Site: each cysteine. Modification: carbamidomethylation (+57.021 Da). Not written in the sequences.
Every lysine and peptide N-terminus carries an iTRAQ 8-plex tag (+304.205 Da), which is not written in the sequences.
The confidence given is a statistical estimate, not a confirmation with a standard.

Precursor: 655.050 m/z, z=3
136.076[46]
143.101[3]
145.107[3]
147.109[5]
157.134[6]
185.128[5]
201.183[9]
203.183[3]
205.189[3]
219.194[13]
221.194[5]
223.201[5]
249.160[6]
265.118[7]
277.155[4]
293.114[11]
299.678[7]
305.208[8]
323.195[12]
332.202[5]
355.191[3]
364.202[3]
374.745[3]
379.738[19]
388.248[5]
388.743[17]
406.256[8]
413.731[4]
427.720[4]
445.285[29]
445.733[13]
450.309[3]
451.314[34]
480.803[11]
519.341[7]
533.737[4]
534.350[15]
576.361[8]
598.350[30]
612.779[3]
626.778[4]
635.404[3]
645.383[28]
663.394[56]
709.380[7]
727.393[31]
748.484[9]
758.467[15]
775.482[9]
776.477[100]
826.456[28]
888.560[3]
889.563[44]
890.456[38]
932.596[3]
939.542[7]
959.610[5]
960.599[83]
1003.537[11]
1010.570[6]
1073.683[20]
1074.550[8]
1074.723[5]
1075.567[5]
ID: TLGSLIAIYEM(+15.99)K
Conf.: secure, 99%
Chemical formula: C75[13C]14H151N19[15N]2O25S; Calculated mass: 1962.1321 Da; Explained intensity: 78%; Cleavages seen: 11 of 11; From protein: Glucose-6-phosphate isomerase (GPI, A5XB29); Residues: 487-498; Organism: Phaeodactylum tricornutum
Annotated peaks: 136.08 = imm(Y) | 157.13 = int(IA-28) | 185.13 = int(IA) | 249.16 = int(IY-28) | 265.12 = int(YE-28) | 277.16 = int(IY) | 293.11 = int(YE) | 299.68 = y2^2 | 305.21 = tag ion | 332.20 = y3-64^2 | 355.19 = y3-18^2 | 364.20 = y3^2 | 406.26 = b1 | 413.73 = y4-64^2 | 445.73 = y4^2 | 451.31 = y1 | 519.34 = b2 | 534.35 = y2-64 | 576.36 = b3 | 598.35 = y2 | 635.40 = a4 | 645.38 = b4-18 | 663.39 = b4 | 709.38 = y3-18 | 727.39 = y3 | 748.48 = a5 | 758.47 = b5-18 | 776.48 = b5 | 826.46 = y4-64 | 889.56 = b6 | 890.46 = y4 | 939.54 = y5-64 | 960.60 = b7 | 1003.54 = y5 | 1010.57 = y6-64 | 1073.68 = b8

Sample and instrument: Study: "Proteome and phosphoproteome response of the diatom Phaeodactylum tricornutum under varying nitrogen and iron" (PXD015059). The biological material was derived from Phaeodactylum tricornutum. Sample conditions: material: cells. Protease used: trypsin. Source instrument: LTQ Orbitrap Velos.